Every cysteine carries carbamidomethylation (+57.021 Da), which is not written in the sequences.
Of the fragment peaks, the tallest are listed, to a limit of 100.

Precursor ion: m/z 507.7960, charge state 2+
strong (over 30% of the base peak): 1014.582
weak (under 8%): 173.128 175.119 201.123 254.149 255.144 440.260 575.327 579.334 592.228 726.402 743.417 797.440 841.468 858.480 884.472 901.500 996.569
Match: LSAFRPAPR
How sure: secure
Close rivals: none
Modifications: none | Elemental formula: C46H75N15O11 | Calculated mass: 1013.5770 Da | Precursor mass error: +0.4 ppm | Cleavages seen: 5 of 8 | Order taken from the database: A3-R5, P6-A7
Matched peaks:
precursor	1014.582
y4	440.260
y8-NH3	884.472
y7-NH3	797.440
y1	175.119
b7	743.417
b5	575.327
y8	901.500
y5-NH3	579.334
y2-NH3	255.144
b2	201.123
a2	173.128
b3-H2O	254.149

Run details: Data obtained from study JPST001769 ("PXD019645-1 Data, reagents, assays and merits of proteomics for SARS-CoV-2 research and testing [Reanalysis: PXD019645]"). Proteins were proteolysed with trypsin. Instrument used: Orbitrap Fusion Lumos.